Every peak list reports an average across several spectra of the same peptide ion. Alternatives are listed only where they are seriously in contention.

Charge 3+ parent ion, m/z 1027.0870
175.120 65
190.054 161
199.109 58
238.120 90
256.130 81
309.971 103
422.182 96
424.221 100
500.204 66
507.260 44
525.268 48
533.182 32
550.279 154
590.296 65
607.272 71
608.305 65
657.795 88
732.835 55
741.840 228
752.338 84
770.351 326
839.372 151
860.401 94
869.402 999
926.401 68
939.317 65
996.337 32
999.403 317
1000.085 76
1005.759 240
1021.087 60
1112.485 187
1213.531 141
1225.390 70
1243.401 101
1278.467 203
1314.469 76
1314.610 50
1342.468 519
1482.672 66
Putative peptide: [Acetyl]-M[Oxidation]DC[Carbamidomethyl]C[Carbamidomethyl]ASRGC[Carbamidomethyl]SVPTGPATTIC[Carbamidomethyl]SSDKSC[Carbamidomethyl]R (prob. 99%)
Mods: acetylation on the N-terminus, oxidation on M1, carbamidomethylation on C3, carbamidomethylation on C4, carbamidomethylation on C9, carbamidomethylation on C20 and carbamidomethylation on C26 | Formula: C116H195N39O47S6 | Monoisotopic mass: 3078.2392 Da | Share of listed intensity explained: 91% | Bonds covered: 16 of 26 | Source protein: Keratin-associated protein 3-3 (KRTAP3-3, Q9BYR6) | Protein's organism: Homo sapiens | Order not fixed by the main ion series: D2-R7, C9-S10, P12-T13, P15-A16, S22-D23, S25-C26
Fragment ions: 175.120 = y1; 190.054 = b1; 199.109 = internal-PT; 238.120 = internal-PTG-H2O; 256.130 = internal-PTG; 422.182 = y3; 424.221 = internal-PTGPA; 500.204 = y8 2+; 525.268 = internal-PTGPAT; 550.279 = y4; 607.272 = y10 2+; 657.795 = y11 2+; 732.835 = y13-H2O 2+; 741.840 = y13 2+; 752.338 = y6; 770.351 = y14 2+; 839.372 = y7; 860.401 = y16-H2O 2+; 869.402 = y16 2+; 939.317 = b7; 996.337 = b8; 999.403 = y8; 1005.759 = parent-CH4SO 3+; 1021.087 = parent-H2O 3+; 1112.485 = y9; 1213.531 = y10; 1225.390 = b10-H2O; 1243.401 = b10; 1278.467 = b11-CH4SO; 1314.469 = a11; 1342.468 = b11; 1482.672 = y13

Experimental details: Sampled organism(s): Homo sapiens. Frag. method: HCD.